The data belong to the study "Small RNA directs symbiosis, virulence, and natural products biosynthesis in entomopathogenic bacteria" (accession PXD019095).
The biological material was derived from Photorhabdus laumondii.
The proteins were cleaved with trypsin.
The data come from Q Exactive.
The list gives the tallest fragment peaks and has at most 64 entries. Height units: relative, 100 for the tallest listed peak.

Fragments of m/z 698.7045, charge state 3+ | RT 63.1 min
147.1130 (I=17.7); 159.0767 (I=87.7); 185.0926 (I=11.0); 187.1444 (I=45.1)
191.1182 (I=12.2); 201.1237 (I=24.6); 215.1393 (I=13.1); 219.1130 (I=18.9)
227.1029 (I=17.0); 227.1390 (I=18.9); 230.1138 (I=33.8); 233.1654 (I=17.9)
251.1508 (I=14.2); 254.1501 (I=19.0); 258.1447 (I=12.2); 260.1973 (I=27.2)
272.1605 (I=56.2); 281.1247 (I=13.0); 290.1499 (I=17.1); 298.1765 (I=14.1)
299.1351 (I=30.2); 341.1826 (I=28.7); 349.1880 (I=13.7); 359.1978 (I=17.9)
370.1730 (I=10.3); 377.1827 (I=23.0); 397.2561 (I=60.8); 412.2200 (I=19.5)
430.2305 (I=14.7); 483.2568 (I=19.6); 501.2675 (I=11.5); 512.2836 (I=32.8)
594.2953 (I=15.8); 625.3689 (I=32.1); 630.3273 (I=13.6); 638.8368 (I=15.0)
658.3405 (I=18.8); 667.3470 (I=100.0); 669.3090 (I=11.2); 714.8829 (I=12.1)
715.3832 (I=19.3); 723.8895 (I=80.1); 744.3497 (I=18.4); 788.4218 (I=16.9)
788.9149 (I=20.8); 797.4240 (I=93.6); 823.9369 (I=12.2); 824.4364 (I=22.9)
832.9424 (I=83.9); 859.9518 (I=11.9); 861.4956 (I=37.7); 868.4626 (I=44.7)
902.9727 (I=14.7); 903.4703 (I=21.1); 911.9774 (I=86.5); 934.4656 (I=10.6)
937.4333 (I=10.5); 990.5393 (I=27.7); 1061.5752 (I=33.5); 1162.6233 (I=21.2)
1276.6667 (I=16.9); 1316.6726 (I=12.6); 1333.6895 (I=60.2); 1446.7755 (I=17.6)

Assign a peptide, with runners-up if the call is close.
TGLSAAFLGNTAEHVIDHLK
Assignment confidence: 0.99

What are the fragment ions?
ion	m/z
y_1	147.1130
b_2	159.0767
internal AF-CO	191.1182
internal LS	201.1237
internal AF	219.1130
internal SAA	230.1138
internal HL	251.1508
b_3-H2O	254.1501
internal GLS	258.1447
y_2	260.1973
b_3	272.1605
internal AAF	290.1499
b_4-H2O	341.1826
internal SAAF	377.1827
y_3	397.2561
b_5-H2O	412.2200
b_5	430.2305
b_6-H2O	483.2568
b_6	501.2675
y_4	512.2836
y_5	625.3689
b_7-H2O	630.3273
y_11 2+	638.8368
y_12-H2O 2+	658.3405
y_12 2+	667.3470
y_13-H2O 2+	714.8829
y_13-NH3 2+	715.3832
y_13 2+	723.8895
y_14-H2O 2+	788.4218
y_14-NH3 2+	788.9149
y_14 2+	797.4240
y_15-H2O 2+	823.9369
y_15-NH3 2+	824.4364
y_15 2+	832.9424
y_16-NH3 2+	859.9518
y_7	861.4956
y_16 2+	868.4626
y_17-H2O 2+	902.9727
y_17-NH3 2+	903.4703
y_17 2+	911.9774
y_8	990.5393
y_9	1061.5752
y_10	1162.6233
y_11	1276.6667
y_12-NH3	1316.6726
y_12	1333.6895
y_13	1446.7755

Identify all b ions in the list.
b2, b3, b5 and b6.

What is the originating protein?
Universal stress protein E (uspE, P60005), residues 275 to 294.

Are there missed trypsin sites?
No site was missed.

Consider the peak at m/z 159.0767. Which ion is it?
That's b_2 at m/z 159.0767, in other words the first 2 residues (TG), charge 1+.